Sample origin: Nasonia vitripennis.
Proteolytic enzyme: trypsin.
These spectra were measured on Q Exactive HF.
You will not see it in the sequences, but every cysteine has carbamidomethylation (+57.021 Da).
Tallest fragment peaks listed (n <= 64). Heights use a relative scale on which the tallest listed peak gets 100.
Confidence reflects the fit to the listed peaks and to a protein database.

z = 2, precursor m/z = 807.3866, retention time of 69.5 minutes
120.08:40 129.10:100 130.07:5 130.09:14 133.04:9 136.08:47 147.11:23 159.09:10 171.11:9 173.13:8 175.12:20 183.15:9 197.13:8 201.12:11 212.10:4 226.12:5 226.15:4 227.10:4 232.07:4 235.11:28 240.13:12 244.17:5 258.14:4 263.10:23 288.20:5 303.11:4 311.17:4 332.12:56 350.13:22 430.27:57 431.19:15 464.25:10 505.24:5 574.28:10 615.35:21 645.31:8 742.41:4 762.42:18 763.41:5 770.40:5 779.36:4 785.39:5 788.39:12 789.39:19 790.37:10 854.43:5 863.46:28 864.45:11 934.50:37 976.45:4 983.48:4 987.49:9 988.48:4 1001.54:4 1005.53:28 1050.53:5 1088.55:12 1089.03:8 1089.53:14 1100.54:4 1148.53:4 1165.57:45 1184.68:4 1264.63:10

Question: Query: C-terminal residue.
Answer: Lysine, symbol K.

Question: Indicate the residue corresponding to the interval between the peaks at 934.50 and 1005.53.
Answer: Difference 71.03, in line with alanine (A) (residue mass 71.04).

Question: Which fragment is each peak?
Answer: 147.11 -> y1 | 430.27 -> y4 | 615.35 -> y6 | 762.42 -> y7 | 863.46 -> y8 | 934.50 -> y9 | 1005.53 -> y10 | 1165.57 -> y11 | 1264.63 -> y12 | 263.10 -> b2 | 350.13 -> b3 | 129.10 -> y1-H2O | 130.09 -> y1-NH3 | 1148.53 -> y11-NH3 | 574.28 -> y11-H2O++ | 332.12 -> b3-H2O | 431.19 -> b4-H2O | 235.11 -> a2 | 226.12 -> int QP | 232.07 -> int CA | 303.11 -> int CAA | 120.08 -> imm. F | 133.04 -> imm. C(cam)

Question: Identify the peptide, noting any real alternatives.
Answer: DFSVCAATFGQPSVK (99%)

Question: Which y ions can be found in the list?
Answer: y1, y4, y6, y7, y8, y9, y10, y11 and y12.

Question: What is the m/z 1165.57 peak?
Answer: The peak at m/z 1165.57 belongs to y11, i.e. the last 11 residues (CAATFGQPSVK), charge 1+.

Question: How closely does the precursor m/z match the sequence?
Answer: The m/z should be 807.3850 in theory, so the error is +1.9 ppm.